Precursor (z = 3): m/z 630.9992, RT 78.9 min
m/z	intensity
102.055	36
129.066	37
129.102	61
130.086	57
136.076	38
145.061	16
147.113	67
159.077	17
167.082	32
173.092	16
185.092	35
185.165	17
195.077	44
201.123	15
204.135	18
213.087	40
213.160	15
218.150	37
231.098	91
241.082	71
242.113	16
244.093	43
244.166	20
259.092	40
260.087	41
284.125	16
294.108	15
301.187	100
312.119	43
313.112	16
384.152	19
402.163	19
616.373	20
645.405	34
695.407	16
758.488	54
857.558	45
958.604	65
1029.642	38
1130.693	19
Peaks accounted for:
- 147.113: y1
- 218.150: y2
- 645.405: y6
- 758.488: y7
- 857.558: y8
- 958.604: y9
- 1029.642: y10
- 1130.693: y11
- 616.373: y12++
- 695.407: y14++
- 259.092: b2
- 129.102: y1-H2O
- 130.086: y1-NH3
- 201.123: y2-NH3
- 241.082: b2-H2O
- 312.119: b3-H2O
- 102.055: a1
- 231.098: a2
- 129.066: internal AG
- 159.077: internal GT
- 173.092: internal TA
- 185.165: internal VL-CO
- 213.160: internal VL
- 244.093: internal AGD
Top hit: EEAGDGTTTATVLARSIAK
Chance of being right: 0.99
Also possible: -
Calculated monoisotopic mass: 1889.9694 Da
Backbone bonds with an ion: 11 of 18
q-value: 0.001
From protein: 60 kDa heat shock protein, mitochondrial (Hspd1, P63038)
Protein positions: 107-125
Order not shown by the fragments: A3-D5, G6-T7, A14-I17

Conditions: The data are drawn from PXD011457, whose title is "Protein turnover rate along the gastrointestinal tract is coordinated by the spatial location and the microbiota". Sample: Mus musculus. The sample was digested using trypsin. How were the ions fragmented? By HCD.